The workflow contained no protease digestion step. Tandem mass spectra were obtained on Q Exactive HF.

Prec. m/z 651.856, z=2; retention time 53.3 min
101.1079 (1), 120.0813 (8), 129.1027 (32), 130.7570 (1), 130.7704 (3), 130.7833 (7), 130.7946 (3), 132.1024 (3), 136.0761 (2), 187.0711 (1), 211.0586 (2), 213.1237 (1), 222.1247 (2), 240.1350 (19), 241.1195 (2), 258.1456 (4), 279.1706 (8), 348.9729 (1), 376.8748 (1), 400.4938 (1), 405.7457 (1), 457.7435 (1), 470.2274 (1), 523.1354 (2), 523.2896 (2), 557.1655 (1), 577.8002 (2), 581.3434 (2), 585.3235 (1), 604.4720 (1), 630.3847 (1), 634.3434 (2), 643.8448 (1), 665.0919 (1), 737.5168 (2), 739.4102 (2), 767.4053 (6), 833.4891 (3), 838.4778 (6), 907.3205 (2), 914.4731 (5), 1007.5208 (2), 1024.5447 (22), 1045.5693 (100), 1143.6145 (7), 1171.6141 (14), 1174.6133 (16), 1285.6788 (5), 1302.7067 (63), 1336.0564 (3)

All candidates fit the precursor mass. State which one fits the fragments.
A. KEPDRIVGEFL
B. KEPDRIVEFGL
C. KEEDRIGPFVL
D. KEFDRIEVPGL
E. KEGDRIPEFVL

A, sequence KEPDRIVGEFL.

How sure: 99%
Annotation:
1045.5693,y(9)
1302.7067,parent
1024.5447,b(9)
240.1350,b(2)-H2O
1174.6133,y(10)
1171.6141,b(10)
120.0813,imm. F
279.1706,y(2)
1143.6145,a(10)
838.4778,b(7)
258.1456,b(2)
132.1024,y(1)
833.4891,y(7)
581.3434,int PDRIV
1007.5208,b(9)-NH3
577.8002,b(10)-NH3^2
739.4102,b(6)
523.2896,y(9)^2
241.1195,b(2)-NH3
101.1079,a(1)
470.2274,b(4)
187.0711,int GE